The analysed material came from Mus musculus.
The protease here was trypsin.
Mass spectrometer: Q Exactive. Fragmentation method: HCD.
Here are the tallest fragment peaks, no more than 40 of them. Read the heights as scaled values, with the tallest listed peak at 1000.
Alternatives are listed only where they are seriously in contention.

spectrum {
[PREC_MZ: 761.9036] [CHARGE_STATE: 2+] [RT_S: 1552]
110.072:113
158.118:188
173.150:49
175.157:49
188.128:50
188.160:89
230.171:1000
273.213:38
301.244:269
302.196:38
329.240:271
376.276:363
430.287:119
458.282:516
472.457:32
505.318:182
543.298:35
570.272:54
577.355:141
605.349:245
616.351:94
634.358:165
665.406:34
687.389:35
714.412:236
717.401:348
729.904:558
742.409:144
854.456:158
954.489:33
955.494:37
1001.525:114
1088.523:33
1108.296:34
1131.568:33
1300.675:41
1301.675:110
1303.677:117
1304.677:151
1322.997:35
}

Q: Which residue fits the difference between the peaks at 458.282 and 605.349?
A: Taking the difference yields 147.067, in agreement with phenylalanine (F), residue mass 147.068.

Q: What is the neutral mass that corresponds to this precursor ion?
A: Result 1521.793 Da; calc: (m/z − 1.00728) × 2.

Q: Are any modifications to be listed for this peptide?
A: Yes, the peptide bears a TMT 6/10/11-plex tag on the N-terminus, oxidation on M5 and a TMT 6/10/11-plex tag on K8.

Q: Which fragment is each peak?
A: H immonium (110.072), intact tag (230.171), a1 (301.244), b1 (329.240), y1 (376.276), a2 (430.287), b2 (458.282), y2 (505.318), a3 (577.355), b3 (605.349), y3-H2O (616.351), y3 (634.358), a4 (714.412), y4-CH4SO (717.401), prec-CH4SO 2+ (729.904), b4 (742.409), y5-CH4SO (854.456), b6-CH4SO (954.489), b6-CH4SO iso1 (955.494), y6-CH4SO (1001.525)

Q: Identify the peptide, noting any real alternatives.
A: [+229.1629]-VEFHM[+15.9949]EEK[+229.1629] (99%)

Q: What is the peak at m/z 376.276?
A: m/z 376.276, ion y1, the last residue (K), charge 1+.

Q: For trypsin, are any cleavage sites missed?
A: It has none.

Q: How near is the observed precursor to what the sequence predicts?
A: Error +1.5 ppm vs. calculated m/z 761.9024.

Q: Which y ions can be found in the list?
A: y1, y2 and y3.